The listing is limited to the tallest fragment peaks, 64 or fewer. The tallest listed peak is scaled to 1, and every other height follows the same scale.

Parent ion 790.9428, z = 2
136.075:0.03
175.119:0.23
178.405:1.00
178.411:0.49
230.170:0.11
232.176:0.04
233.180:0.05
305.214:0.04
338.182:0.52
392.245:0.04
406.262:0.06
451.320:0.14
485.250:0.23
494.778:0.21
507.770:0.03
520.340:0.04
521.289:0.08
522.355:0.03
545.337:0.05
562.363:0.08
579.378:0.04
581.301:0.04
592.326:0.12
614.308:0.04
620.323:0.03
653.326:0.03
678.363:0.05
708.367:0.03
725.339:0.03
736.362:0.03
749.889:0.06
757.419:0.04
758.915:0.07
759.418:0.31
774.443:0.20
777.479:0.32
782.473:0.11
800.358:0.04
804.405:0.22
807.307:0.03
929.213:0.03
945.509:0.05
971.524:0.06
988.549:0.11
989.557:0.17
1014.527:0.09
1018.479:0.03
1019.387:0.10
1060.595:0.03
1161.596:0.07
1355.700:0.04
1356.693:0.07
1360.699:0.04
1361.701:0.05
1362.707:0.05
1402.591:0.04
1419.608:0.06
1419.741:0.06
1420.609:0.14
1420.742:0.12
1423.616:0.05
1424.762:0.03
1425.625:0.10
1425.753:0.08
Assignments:
m/z 305.214: tag ion
m/z 392.245: b1
m/z 451.320: y1
m/z 521.289: b2
m/z 579.378: y2
m/z 592.326: b3
m/z 777.479: y4
m/z 804.405: b5
m/z 989.557: y6
m/z 1060.595: y7
Ranking:
#1 (+304.21)-SEAPDPTQK(+304.21) (high)
Formula: C56[13C]14H115N13[15N]4O23
Monoisotopic mass: 1579.8703 Da
Error: +0.5 ppm
Share of listed intensity explained: 17%
Bond coverage: 6 of 8
Order not fixed by the main ion series: P4-D5, P6-T7

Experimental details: In terms of species, the sample is from Homo sapiens. Digestion: trypsin. Acquisition: HCD on Orbitrap Fusion Lumos.